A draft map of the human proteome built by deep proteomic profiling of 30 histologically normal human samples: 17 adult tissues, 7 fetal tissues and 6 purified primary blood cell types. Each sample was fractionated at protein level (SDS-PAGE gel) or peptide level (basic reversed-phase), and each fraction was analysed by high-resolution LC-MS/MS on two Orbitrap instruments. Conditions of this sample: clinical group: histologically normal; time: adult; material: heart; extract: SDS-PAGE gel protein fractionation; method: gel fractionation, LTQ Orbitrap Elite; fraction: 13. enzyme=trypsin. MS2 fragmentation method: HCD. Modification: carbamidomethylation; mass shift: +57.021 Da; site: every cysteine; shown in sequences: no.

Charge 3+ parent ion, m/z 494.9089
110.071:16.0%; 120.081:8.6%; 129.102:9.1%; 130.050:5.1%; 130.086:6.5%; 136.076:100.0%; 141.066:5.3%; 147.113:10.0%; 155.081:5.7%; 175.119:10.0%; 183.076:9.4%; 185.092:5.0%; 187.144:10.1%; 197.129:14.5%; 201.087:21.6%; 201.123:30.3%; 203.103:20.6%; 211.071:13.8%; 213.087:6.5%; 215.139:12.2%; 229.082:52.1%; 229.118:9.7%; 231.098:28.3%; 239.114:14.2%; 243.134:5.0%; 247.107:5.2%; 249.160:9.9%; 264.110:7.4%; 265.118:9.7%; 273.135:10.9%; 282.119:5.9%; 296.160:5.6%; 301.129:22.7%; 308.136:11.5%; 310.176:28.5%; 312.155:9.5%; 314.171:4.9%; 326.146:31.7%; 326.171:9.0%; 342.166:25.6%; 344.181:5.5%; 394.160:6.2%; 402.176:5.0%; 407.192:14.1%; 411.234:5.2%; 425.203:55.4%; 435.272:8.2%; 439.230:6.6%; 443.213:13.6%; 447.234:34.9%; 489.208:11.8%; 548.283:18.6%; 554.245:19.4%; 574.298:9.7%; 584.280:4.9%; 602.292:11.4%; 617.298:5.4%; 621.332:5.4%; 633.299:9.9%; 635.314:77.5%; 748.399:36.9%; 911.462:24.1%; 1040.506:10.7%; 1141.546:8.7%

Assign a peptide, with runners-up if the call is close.
(ac)-ADLTEYLSTHYK
P(correct): 0.99

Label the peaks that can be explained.
110.07 -> Imm-H, 129.10 -> y1-18, 130.09 -> y1-17, 136.08 -> Imm-Y, 147.11 -> y1, 187.14 -> int LT-28, 197.13 -> int LT-18, 201.09 -> a2, 201.12 -> int LS, 203.10 -> int TE-28, 211.07 -> b2-18, 213.09 -> int TE-18, 215.14 -> int LT, 229.08 -> b2, 229.12 -> int DL, 231.10 -> int TE, 239.11 -> int TH, 273.14 -> int HY-28, 301.13 -> int HY, 308.14 -> int STH-18, 310.18 -> y2, 314.17 -> a3, 326.15 -> int STH, 326.17 -> int LTE-18, 342.17 -> b3, 344.18 -> int LTE, 394.16 -> int TEY, 402.18 -> int THY, 425.20 -> b4-18, 439.23 -> int LSTH, 443.21 -> b4, 447.23 -> y3, 489.21 -> int STHY, 548.28 -> y4, 554.25 -> b5-18, 617.30 -> y5-18, 635.31 -> y5, 748.40 -> y6, 911.46 -> y7, 1040.51 -> y8, 1141.55 -> y9

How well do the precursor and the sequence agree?
Taking 494.9086 as the calculated m/z, the error equals +0.7 ppm.

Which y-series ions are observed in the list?
y1, y2, y3, y4, y5, y6, y7, y8 and y9.

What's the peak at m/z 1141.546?
mz=1141.546; ion=y9; description=the last 9 residues (TEYLSTHYK), charge 1+

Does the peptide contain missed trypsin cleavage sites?
It has none.